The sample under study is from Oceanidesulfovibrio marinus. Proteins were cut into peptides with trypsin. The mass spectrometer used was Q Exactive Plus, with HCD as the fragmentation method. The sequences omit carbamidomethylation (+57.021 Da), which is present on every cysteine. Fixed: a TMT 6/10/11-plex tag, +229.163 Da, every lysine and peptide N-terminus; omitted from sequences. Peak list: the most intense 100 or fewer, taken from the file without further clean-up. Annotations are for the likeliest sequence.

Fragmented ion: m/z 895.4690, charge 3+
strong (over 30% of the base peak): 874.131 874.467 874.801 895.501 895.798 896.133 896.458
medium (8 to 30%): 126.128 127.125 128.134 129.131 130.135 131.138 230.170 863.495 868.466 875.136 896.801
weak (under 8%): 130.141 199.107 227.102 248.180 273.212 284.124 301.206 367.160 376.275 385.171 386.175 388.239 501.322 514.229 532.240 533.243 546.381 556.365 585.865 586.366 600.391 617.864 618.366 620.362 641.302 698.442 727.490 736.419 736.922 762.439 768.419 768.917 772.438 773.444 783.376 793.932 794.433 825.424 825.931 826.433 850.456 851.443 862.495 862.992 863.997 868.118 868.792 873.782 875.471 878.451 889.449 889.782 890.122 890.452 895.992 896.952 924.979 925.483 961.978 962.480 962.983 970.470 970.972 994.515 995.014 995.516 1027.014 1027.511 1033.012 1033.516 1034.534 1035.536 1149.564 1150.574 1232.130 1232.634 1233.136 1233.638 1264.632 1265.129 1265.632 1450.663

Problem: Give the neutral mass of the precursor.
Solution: With 1.00728 as the proton mass, (m/z − 1.00728) × 3 = 2683.385 Da.

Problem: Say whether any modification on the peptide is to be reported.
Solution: Yes, list deamidation on N8 and oxidation on M17.

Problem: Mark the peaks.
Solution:
376.275,y1 +K
620.362,y3 +PM[Oxidation]
762.439,y5 +AA
617.864,y7++ +KD
768.419,y9++ +WD
301.206,b1 +A
388.239,b2 +S
501.322,b3 +L
600.391,b4 +V
772.438,b6 +GD
1034.534,b8 +FN[Deamidated]
1149.564,b9 +D
1450.663,b11 +WD
961.978,b13++ +KD
1033.012,b15++ +AA
556.365,y3-CH4SO
698.442,y5-CH4SO
585.865,y7-CH4SO++
736.419,y9-CH4SO++
273.212,a1
874.131,precursor-CH4SO+++
230.170,cleaved tag
126.128,tag reporter
127.125,tag reporter
128.134,tag reporter
129.131,tag reporter
130.135,tag reporter
130.141,tag reporter
131.138,tag reporter
586.366,y7-CH4SO++ 13C
618.366,y7++ 13C
736.922,y9-CH4SO++ 13C
768.917,y9++ 13C
773.444,b6 13C
874.467,precursor-CH4SO+++ 13C
874.801,precursor-CH4SO+++ 13C2
875.136,precursor-CH4SO+++ 13C3
962.480,b13++ 13C
962.983,b13++ 13C2
1033.516,b15++ 13C
1035.536,b8 13C
1150.574,b9 13C

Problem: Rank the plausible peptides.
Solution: ASLVGDFN[Deamidated]DWDKDAAPM[Oxidation]K
Reliability: very strong

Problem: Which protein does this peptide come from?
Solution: Glycoside hydrolase (DQK91_09300, A0A6P1ZKJ4), residues 31 to 48.

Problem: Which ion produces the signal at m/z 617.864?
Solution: The peak at m/z 617.864 comes from y7++, that is, the last 7 residues (KDAAPMK), charge 2+.

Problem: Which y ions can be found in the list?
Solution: y1, y3, y5, y7 and y9.